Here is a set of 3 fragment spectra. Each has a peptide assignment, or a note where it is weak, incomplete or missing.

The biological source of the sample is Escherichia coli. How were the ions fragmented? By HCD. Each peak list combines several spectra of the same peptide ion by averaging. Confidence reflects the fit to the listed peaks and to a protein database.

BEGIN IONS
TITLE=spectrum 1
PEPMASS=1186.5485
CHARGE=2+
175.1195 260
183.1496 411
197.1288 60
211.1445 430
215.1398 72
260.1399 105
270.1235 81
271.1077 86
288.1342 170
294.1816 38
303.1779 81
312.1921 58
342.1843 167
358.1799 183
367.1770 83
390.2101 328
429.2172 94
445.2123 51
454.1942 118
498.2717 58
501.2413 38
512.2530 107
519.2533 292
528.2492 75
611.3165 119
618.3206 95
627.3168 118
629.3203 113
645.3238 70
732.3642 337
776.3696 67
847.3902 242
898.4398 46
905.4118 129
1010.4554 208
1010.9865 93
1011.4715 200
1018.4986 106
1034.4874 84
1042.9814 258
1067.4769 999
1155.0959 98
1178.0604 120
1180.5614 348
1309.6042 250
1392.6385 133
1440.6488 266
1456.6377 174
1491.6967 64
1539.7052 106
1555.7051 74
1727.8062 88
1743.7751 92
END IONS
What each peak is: 175.12 (y1 +R) | 303.18 (y2 +Q) | 390.21 (y3 +S) | 519.25 (y4 +E) | 618.32 (y5 +V) | 732.36 (y6 +N) | 847.39 (y7 +D) | 1010.46 (y8 +Y) | 1067.48 (y9 +G) | 1180.56 (y10 +I) | 1309.60 (y11 +E) | 1456.64 (y12 +M[Oxidation]) | 1555.71 (y13 +V) | 1743.78 (y15 +ST) | 1042.98 (y18²⁺ +PIM) | 288.13 (b2 +WT) | 498.27 (b4 +PI) | 501.24 (y4-H2O) | 1392.64 (y12-CH4SO) | 1491.70 (y13-CH4SO) | 1010.99 (y18-CH4SO²⁺) | 270.12 (b2-H2O) | 367.18 (b3-H2O) | 260.14 (a2) | 183.15 (internal PI-CO) | 211.14 (internal PI) | 294.18 (internal TPI-H2O) | 312.19 (internal TPI) | 342.18 (internal PIM) | 429.22 (internal PIMS) | 1011.47 (y18-CH4SO²⁺ M+1)
Hits:
1) WTPIMSTVM[Oxidation]EIGYDNVESQR (80%)
2) WTPIM[Oxidation]STVMEIGYDNVESQR (15%)
Same sequence; the site is what is uncertain.
Protein match: Maltoporin (lamB, P02943)
Protein positions: 341-360

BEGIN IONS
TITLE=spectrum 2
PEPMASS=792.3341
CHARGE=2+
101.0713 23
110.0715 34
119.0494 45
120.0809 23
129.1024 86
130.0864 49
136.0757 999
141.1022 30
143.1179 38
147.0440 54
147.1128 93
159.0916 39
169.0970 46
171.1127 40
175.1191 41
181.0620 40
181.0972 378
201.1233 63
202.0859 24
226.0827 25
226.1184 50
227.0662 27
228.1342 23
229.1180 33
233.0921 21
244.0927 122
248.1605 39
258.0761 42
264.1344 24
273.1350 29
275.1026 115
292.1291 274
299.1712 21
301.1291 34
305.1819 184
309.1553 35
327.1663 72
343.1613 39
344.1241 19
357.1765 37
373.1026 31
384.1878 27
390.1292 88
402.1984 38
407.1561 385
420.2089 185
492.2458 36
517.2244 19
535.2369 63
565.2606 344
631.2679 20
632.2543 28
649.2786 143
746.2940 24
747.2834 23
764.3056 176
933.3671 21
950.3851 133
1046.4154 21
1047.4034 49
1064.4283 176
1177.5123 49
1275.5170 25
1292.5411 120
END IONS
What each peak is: 147.11 (y1 +K) | 248.16 (y2 +T) | 305.18 (y3 +G) | 420.21 (y4 +N[Deamidated]) | 535.24 (y5 +D) | 649.28 (y6 +N) | 764.31 (y7 +D) | 950.39 (y8 +W) | 1064.43 (y9 +N) | 1177.51 (y10 +I) | 1292.54 (y11 +D) | 292.13 (b2 +YQ) | 407.16 (b3 +D) | 129.10 (y1-H2O) | 130.09 (y1-NH3) | 402.20 (y4-H2O) | 517.22 (y5-H2O) | 631.27 (y6-H2O) | 632.25 (y6-NH3) | 746.29 (y7-H2O) | 747.28 (y7-NH3) | 933.37 (y8-NH3) | 1046.42 (y9-H2O) | 1047.40 (y9-NH3) | 1275.52 (y11-NH3) | 275.10 (b2-NH3) | 390.13 (b3-NH3) | 264.13 (a2) | 201.12 (internal DI-CO) | 228.13 (internal IN) | 229.12 (internal DI) | 244.09 (internal QD) | 273.14 (internal NW-CO) | 301.13 (internal NW) | 343.16 (internal DIN) | 357.18 (internal QDI) | 101.07 (imm Q) | 136.08 (imm Y) | 159.09 (imm W)
Hits:
1) YQDINWDNDN[Deamidated]GTK (99%)
Modifications: deamidation on N10
Bond coverage: 11 of 12
Protein match: Maltoporin (lamB, P02943)
Protein positions: 317-329

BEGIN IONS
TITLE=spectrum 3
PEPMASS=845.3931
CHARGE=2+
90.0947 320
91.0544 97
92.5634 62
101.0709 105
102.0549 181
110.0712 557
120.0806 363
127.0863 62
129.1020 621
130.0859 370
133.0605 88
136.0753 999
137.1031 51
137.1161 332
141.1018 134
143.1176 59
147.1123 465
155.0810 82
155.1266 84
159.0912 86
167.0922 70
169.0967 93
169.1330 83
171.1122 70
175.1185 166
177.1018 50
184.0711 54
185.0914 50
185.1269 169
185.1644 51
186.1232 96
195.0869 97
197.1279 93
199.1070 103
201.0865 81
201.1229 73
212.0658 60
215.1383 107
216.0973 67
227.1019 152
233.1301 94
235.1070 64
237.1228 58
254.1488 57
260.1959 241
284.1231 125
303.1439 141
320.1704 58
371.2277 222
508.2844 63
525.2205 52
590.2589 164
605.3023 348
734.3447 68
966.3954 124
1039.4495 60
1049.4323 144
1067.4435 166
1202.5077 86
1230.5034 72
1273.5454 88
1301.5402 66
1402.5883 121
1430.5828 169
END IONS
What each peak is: 147.11 (y1 +K) | 260.20 (y2 +L) | 320.17 (b2 +YR) | 605.30 (b5 +LGN[Deamidated]) | 734.34 (b6 +E) | 966.40 (b8 +CE) | 1067.44 (b9 +T) | 1230.50 (b10 +Y) | 1301.54 (b11 +A) | 1430.58 (b12 +E) | 129.10 (y1-H2O) | 130.09 (y1-NH3) | 371.23 (y3-H2O) | 303.14 (b2-NH3) | 1049.43 (b9-H2O) | 525.22 (b9-H2O²⁺) | 1039.45 (a9) | 1202.51 (a10) | 1273.55 (a11) | 1402.59 (a12) | 102.05 (imm E) | 136.08 (imm Y)
Hits:
1) YRLGN[Deamidated]ECETYAELK (99%)
Modifications: deamidation on N5
Bond coverage: 9 of 13
Protein match: Maltoporin (lamB, P02943)
Protein positions: 57-70